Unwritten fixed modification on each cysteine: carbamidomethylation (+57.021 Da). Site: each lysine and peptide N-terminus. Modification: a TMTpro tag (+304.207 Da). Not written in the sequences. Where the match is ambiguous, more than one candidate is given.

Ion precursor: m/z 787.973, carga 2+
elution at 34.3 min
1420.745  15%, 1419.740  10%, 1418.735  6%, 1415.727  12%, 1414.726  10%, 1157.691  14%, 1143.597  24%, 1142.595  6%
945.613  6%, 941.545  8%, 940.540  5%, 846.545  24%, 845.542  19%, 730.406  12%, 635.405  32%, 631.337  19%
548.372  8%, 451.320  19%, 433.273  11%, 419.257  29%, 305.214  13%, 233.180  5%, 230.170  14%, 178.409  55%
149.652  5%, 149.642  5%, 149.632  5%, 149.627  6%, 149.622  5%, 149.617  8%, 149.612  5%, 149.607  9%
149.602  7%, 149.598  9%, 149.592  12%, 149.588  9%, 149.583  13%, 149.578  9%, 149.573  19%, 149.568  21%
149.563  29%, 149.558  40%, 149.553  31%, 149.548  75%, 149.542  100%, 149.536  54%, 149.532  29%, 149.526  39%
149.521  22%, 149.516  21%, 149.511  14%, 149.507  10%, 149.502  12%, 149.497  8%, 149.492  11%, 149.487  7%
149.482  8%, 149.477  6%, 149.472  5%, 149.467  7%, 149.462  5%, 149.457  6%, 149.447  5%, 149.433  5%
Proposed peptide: NPDVPLPSK
ID confidence: 90%
Modifications: only the fixed ones; Formula: C59[13C]14H121N13[15N]4O20; Share of listed intensity explained: 14%; Protein match: Protein capicua homolog (CIC, Q96RK0); Organism: Homo sapiens; Measured neutral mass: 1573.931 Da; Order not fixed by the main ion series: P2-D3, P5-L6, P7-S8
Annotation:
635.405,y3+
419.257,b1+
845.542,y5+
631.337,b3+
451.320,y1+
305.214,whole tag
730.406,b4+
940.540,b6+

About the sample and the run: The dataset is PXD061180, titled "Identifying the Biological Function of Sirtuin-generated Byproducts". Species of origin: Homo sapiens. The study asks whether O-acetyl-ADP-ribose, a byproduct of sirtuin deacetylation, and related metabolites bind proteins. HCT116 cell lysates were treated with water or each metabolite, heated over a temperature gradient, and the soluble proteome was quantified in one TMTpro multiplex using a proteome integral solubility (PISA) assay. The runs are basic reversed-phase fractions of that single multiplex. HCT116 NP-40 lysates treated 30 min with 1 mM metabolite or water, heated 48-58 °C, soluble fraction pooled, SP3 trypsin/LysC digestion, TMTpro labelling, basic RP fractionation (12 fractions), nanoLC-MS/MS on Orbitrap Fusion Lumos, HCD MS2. Sample details: strain: HCT116; material: cell lysate; extract: soluble fraction after 48-58 °C heat gradient; multiplexed treatments: water control, O-acetyl-ADP-ribose, ADP-ribose, nicotinamide, NAD, AMP (1 mM each). The protease here was trypsin. The measurements used Orbitrap Fusion Lumos as the mass spectrometer and HCD for fragmentation.